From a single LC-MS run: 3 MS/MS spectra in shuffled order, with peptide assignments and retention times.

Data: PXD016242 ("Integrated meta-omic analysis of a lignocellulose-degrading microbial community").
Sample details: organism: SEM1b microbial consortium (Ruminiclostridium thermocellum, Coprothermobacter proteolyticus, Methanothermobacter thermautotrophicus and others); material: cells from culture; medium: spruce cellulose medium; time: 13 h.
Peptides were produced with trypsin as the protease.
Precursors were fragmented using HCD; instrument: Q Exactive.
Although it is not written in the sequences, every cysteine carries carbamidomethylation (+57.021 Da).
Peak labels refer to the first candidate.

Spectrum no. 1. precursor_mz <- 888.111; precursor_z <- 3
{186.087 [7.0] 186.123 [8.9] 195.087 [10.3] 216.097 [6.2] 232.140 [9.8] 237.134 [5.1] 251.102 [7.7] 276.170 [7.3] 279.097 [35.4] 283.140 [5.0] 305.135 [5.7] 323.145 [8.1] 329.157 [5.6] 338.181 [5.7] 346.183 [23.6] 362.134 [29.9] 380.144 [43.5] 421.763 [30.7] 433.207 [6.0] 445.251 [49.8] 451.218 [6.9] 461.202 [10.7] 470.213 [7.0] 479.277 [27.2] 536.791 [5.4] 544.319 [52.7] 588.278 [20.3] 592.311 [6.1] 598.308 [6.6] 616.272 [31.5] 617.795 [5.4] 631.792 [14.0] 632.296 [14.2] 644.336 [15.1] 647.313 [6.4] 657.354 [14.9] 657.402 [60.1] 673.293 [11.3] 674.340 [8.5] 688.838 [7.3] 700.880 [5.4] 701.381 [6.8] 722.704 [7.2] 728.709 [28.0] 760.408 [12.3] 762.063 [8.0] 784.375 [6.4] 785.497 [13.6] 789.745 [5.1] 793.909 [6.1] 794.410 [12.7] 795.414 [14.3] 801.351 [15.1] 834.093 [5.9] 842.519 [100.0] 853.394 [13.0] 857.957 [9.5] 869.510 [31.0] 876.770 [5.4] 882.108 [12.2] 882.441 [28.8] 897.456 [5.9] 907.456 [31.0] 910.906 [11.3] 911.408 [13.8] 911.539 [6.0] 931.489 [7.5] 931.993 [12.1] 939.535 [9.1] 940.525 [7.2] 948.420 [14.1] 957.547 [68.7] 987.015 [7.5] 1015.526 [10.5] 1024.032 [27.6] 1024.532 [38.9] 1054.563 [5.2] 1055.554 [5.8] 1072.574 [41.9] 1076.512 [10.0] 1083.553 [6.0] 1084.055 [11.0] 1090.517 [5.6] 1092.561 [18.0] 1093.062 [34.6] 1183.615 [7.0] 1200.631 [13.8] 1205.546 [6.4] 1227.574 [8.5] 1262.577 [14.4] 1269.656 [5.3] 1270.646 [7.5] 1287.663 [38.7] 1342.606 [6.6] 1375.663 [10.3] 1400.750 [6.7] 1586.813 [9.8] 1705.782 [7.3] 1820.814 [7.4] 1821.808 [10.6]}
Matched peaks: y(2) +GR 232.140, y(3) +N 346.183, y(4) +V 445.251, y(5) +V 544.319, y(6) +L 657.402, y(7) +K 785.497, y(8) +G 842.519, y(8) 2+ 421.763, y(9) +N[+0.9840] 957.547, y(9) 2+ 479.277, y(10) +D 1072.574, y(10) 2+ 536.791, y(11) +Q 1200.631, y(12) +S 1287.663, y(12) 2+ 644.336, y(13) +I 1400.750, y(13) 2+ 700.880, y(15) +GE 1586.813, y(15) 2+ 793.909, y(16) 2+ +K 857.957, y(17) 2+ +F 931.489, y(19) 2+ +GQ 1024.032, y(20) 2+ +H 1092.561, y(22) 3+ +TV 795.414, b(2) +YD 279.097, b(3) +T 380.144, b(5) +VH 616.272, b(6) +G 673.293, b(7) +Q 801.351, b(8) +F 948.420, b(9) +K 1076.512, b(11) +GE 1262.577, b(11) 2+ 631.792, b(12) +I 1375.663, b(15) +SQD 1705.782, b(15) 2+ 853.394, b(16) +N[+0.9840] 1820.814, b(16) 2+ 910.906, y(3)-NH3 329.157, y(9)-NH3 940.525, y(10)-H2O 1054.563, y(10)-NH3 1055.554, y(11)-NH3 1183.615, y(11)-NH3 2+ 592.311, y(12)-H2O 1269.656, y(12)-NH3 1270.646, y(18)-NH3 2+ 987.015, y(19)-NH3 2+ 1015.526, y(20)-H2O 2+ 1083.553, y(20)-NH3 2+ 1084.055, b(3)-H2O 362.134, b(4)-H2O 461.202, a(2) 251.102, a(5) 588.278, parent-H2O 3+ 882.108, parent-NH3 3+ 882.441, internal GQ 186.087, internal KG 186.123, internal HG 195.087, internal SQ 216.097, internal VH 237.134, internal FK 276.170, internal HGQ 323.145, internal TVH 338.181, internal HGQF 470.213, b(11) 2+ 13C 632.296, y(13) 2+ 13C 701.381, b(16) 2+ 13C 911.408, y(17) 2+ 13C 931.993, y(19) 2+ 13C 1024.532, y(20) 2+ 13C 1093.062, b(16) 13C 1821.808
Proposed peptide: YDTVHGQFKGEISQDN[+0.9840]GKLVVNGR
Probability correct: 0.99
Eluted at 15.5 min

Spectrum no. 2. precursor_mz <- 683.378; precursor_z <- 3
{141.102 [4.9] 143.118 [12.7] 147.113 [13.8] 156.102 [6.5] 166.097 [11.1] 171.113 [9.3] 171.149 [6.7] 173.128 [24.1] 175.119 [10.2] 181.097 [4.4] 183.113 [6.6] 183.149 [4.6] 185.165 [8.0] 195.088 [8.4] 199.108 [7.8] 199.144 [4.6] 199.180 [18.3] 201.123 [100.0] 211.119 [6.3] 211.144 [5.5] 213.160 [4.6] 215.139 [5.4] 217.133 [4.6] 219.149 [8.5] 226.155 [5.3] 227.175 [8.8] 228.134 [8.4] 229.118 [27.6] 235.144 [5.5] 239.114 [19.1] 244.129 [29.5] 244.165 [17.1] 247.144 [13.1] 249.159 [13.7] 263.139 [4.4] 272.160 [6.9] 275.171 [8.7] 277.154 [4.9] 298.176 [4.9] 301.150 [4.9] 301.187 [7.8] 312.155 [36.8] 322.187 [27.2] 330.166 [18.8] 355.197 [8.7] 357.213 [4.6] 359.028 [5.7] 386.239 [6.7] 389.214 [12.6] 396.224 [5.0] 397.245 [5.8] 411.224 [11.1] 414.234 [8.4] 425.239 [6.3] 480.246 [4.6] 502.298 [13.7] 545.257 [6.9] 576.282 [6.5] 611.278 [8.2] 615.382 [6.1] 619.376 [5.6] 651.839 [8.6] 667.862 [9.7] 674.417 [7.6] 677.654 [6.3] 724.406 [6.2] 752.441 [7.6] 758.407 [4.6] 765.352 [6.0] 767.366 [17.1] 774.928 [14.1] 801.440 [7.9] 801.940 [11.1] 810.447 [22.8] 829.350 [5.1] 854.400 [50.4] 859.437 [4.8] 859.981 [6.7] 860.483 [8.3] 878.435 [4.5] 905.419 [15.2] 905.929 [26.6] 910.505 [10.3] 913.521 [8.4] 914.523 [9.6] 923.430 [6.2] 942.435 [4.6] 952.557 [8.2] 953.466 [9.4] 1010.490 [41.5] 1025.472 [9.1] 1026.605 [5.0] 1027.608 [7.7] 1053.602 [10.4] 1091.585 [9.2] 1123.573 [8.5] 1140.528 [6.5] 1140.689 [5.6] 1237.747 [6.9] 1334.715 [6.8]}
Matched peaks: y(1) +K 147.113, y(3) +GA 275.171, y(4) +N 389.214, y(5) +L 502.298, y(6) +I 615.382, y(7) +H 752.441, y(9) +SL 952.557, y(10) +T 1053.602, y(13) +GSH 1334.715, y(13) 2+ 667.862, y(14) 2+ +L 724.406, y(15) 2+ +T 774.928, y(16) 2+ +A 810.447, y(17) 2+ +V 859.981, y(18) 2+ +T 910.505, b(2) +DI 229.118, b(3) +T 330.166, y(16)-H2O 2+ 801.440, y(16)-NH3 2+ 801.940, b(3)-H2O 312.155, b(4)-H2O 411.224, a(2) 201.123, internal TVA 272.160, y(17) 2+ 13C 860.483
Proposed peptide: DITVATLGSHTSLHILNGAK
Probability correct: 0.99
Eluted at 26.6 min

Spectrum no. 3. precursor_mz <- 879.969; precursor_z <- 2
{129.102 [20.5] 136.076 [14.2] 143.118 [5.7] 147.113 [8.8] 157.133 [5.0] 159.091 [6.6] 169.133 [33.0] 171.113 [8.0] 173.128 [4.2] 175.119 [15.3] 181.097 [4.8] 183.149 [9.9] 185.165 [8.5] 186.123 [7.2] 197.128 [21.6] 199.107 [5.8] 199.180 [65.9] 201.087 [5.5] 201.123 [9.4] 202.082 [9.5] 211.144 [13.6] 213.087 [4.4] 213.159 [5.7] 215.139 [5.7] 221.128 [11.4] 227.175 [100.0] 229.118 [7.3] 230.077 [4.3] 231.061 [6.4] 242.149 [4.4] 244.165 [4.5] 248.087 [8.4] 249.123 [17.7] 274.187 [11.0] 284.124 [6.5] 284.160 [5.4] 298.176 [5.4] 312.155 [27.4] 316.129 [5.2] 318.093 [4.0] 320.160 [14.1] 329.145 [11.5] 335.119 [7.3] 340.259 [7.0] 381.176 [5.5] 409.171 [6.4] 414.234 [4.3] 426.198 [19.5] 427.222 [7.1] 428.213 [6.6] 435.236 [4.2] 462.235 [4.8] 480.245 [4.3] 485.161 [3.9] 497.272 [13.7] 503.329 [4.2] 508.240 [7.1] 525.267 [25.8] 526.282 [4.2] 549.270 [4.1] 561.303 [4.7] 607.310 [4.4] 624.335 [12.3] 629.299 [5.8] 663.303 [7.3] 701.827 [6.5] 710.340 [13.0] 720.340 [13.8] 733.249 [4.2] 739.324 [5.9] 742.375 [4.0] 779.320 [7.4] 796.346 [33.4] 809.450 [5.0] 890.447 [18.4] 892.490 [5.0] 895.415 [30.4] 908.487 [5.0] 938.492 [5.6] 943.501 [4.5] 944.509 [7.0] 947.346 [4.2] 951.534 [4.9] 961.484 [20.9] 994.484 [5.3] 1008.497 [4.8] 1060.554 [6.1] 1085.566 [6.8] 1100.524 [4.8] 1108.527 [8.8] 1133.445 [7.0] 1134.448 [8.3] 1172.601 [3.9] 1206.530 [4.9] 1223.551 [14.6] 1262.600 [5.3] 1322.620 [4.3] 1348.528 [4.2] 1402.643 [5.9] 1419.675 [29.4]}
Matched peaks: y(2) +ND 248.087, y(3) +S 335.119, y(6) +KEF 739.324, y(7) +G 796.346, y(8) +V 895.415, y(9) +V 994.484, y(10) +N 1108.527, y(11) +D 1223.551, y(12) +V 1322.620, y(13) +P 1419.675, y(13) 2+ 710.340, b(2) +LL 227.175, b(3) +L 340.259, y(2)-H2O 230.077, y(2)-NH3 231.061, y(3)-NH3 318.093, y(7)-NH3 779.320, y(11)-NH3 1206.530, y(13)-NH3 1402.643, y(13)-NH3 2+ 701.827, a(2) 199.180, internal PVD 312.155, internal VDN 329.145, internal VGKE 414.234, internal PVDN 426.198, internal VDNV 428.213, internal GKEF 462.235, internal PVDNV 525.267, internal PVDNVV 624.335
Proposed peptide: LLLPVDNVVGKEFSND
Probability correct: 0.99
Eluted at 44.6 min